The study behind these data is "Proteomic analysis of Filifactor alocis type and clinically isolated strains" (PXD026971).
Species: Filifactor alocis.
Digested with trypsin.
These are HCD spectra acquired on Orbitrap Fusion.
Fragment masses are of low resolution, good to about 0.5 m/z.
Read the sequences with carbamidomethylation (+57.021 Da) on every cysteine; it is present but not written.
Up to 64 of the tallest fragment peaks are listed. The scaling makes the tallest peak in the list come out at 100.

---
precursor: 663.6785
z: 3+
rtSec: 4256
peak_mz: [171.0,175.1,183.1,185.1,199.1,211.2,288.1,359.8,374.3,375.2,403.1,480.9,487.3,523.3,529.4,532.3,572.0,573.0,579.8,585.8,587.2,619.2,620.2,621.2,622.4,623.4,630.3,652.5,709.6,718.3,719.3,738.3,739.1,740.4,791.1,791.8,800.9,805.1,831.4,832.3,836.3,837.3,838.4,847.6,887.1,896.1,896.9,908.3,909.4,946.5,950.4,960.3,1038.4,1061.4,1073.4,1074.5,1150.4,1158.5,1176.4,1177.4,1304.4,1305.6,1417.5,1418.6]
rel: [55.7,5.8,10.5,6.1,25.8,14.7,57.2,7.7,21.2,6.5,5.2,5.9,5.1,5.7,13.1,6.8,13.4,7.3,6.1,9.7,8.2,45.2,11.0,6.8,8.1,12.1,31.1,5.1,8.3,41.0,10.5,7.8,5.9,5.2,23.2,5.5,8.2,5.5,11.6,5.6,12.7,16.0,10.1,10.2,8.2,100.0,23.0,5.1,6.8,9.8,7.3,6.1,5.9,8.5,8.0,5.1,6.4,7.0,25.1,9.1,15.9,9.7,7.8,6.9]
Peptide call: TPPIYIKDDDIVSEDLR [very high, 99%]
Modified residues: none
Chemical formula: C88H141N21O31
Theoretical neutral mass: 1988.0102 Da
Mass error: +1.7 ppm
Bonds covered: 15 of 16
Residues the ladder does not order: I6-K7
Peak assignments: a2 = 171.0 | y1 = 175.1 | b2 = 199.1 | y2 = 288.1 | y6++ = 359.8 | y3 = 403.1 | y4 = 532.3 | y5 = 619.2 | y5 13C = 620.2 | y16+++ = 630.3 | y12++ = 709.6 | y6 = 718.3 | y6 13C = 719.3 | y13++ = 791.1 | y7 = 831.4 | y7 13C = 832.3 | y14++ = 847.6 | y15-H2O++ = 887.1 | y15++ = 896.1 | y8 = 946.5 | y9 = 1061.4 | b10 = 1158.5 | y10 = 1176.4 | y10 13C = 1177.4 | y12 = 1417.5 | y12 13C = 1418.6